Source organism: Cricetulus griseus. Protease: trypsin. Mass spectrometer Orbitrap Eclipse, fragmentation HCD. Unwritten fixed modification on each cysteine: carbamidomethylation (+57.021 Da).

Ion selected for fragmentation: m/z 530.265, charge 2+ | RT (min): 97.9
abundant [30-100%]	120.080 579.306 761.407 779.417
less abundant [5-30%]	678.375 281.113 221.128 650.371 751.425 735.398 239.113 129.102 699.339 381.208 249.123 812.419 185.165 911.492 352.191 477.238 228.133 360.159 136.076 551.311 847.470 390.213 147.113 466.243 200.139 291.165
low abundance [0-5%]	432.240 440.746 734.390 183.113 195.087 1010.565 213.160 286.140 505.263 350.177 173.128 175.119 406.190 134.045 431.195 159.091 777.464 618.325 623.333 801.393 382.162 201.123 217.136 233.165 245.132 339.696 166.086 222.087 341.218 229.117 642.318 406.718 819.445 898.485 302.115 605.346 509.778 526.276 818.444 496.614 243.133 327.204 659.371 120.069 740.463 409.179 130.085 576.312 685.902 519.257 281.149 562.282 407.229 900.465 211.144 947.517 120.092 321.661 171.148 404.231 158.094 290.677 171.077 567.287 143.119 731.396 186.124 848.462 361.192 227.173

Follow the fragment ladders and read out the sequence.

Precursor neutral mass is 1058.515 Da (m/z 530.265, charge state 2+).

y fragments, read from the C-terminus, starting with one water and one proton (19.018):
y1 134.045: +115.027 = D
y2 281.113: +147.068 = F
y3 382.162: +101.049 = T
y 699.339: +317.177 = residues left unassigned
The whole peptide (MH+) lies 360.18 above the last y ion, matching residues left unassigned

b ions, from the N-terminus, starting at a proton (1.007):
b 361.192: +360.185 = residues left unassigned
b 432.240: +71.048 = A
b 579.306: +147.066 = F
b 678.375: +99.069 = V
b 779.417: +101.042 = T
Delta (MH+ - H2O - last b): 262.10 = a gap that fits D + F, or M + M (order open)

These singly charged ions give only part of the sequence: (360.185 Da)AFVTFD.

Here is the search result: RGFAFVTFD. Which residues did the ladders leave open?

RGF weighs 360.191, for the gap of 360.185.
Its calculated mass is 1058.519 Da, and the precursor gives 1058.515.

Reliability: 0.98
Ions assigned:
- 120.08: imm F
- 134.05: y1
- 173.13: int VT-CO
- 183.11: int VT-H2O
- 201.12: int VT
- 221.13: int TF-CO
- 249.12: int TF
- 281.11: y2
- 281.15: b5-H2O++
- 339.70: b6++
- 361.19: b3
- 381.21: b7-H2O++
- 382.16: y3
- 390.21: b7++
- 432.24: b4
- 551.31: a5
- 562.28: b5-NH3
- 579.31: b5
- 678.38: b6
- 699.34: y6
- 751.43: a7
- 761.41: b7-H2O
- 779.42: b7